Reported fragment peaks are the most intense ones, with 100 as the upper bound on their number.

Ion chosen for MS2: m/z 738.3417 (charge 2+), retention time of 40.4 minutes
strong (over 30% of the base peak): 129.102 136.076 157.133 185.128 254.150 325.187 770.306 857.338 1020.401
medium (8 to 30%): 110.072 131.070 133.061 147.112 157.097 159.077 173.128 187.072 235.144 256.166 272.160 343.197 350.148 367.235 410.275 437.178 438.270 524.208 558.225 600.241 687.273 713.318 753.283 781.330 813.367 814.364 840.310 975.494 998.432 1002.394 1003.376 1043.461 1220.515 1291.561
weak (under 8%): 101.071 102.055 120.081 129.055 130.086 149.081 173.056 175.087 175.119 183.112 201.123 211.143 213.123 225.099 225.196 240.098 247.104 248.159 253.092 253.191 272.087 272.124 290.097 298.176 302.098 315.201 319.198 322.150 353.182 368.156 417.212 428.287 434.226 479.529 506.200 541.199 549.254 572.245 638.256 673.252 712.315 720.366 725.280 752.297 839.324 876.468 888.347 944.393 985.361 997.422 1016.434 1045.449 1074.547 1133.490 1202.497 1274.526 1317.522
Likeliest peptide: ALASIYSPDHSSNN
Match probability: 99%
Error: +0.0 ppm | Share of listed intensity explained: 61% | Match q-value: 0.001 | Protein: Transcription factor E2-alpha (TCF3, P15923)
Marked peaks:
133.061: y1
247.104: y2
558.225: y5
673.252: y6
770.306: y7
857.338: y8
1020.401: y9
1133.490: y10
1220.515: y11
1291.561: y12
185.128: b2
256.166: b3
343.197: b4
541.199: y5-NH3
752.297: y7-H2O
753.283: y7-NH3
839.324: y8-H2O
840.310: y8-NH3
1002.394: y9-H2O
1003.376: y9-NH3
1202.497: y11-H2O
1274.526: y12-NH3
325.187: b4-H2O
438.270: b5-H2O
157.133: a2
315.201: a4
159.077: int AS
173.128: int SI-CO
183.112: int SI-H2O
201.123: int SI
225.099: int HS
253.092: int DH
254.150: int LAS-H2O
272.160: int LAS
350.148: int PDH
437.178: int SPDH
524.208: int PDHSS
638.256: int PDHSSN
110.072: immonium H
136.076: immonium Y

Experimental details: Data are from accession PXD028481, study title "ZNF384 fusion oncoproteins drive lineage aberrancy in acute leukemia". Sampled organism(s): Homo sapiens. Cleavage enzyme: trypsin. MS/MS on Q Exactive, fragmentation by HCD.